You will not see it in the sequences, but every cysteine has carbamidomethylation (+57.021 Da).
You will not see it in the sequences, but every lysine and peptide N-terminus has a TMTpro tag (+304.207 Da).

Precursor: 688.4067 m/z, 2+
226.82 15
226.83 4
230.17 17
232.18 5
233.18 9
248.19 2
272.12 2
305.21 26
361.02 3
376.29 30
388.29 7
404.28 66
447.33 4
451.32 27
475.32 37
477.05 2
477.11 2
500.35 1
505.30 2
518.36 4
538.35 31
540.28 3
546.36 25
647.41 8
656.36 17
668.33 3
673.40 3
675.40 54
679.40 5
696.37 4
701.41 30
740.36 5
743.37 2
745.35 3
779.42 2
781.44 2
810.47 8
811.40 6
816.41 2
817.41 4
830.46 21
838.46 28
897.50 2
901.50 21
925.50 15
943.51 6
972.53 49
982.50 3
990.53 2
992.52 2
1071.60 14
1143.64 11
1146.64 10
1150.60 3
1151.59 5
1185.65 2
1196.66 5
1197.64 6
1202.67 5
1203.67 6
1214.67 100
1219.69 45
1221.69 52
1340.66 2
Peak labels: y1 (451.32), y2 (538.35), y3 (701.41), y4 (830.46), y5 (901.50), y6 (972.53), b1 (404.28), b2 (475.32), b3 (546.36), b4 (675.40), b5 (838.46), b6 (925.50), a1 (376.29), a2 (447.33), a3 (518.36), a4 (647.41), a5 (810.47), a6 (897.50), precursor-H2O++ (679.40), internal AAE (272.12), whole tag (305.21)
Rank 1: VAAEYSK
Match probability: 99%
Bond coverage: 6 of 6; Observed mass: 1374.799 Da; Order not shown by the fragments: none

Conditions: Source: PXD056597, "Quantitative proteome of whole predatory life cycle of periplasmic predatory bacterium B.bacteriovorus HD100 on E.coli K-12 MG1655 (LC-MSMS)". This one is from Bdellovibrio bacteriovorus HD100. Sample conditions: strain: HD100 and K-12 MG1655; material: cell pellet; genotype: wild type; medium: Ca/HEPES buffer. Protein digestion was performed with trypsin. Data acquired on Orbitrap Fusion Lumos.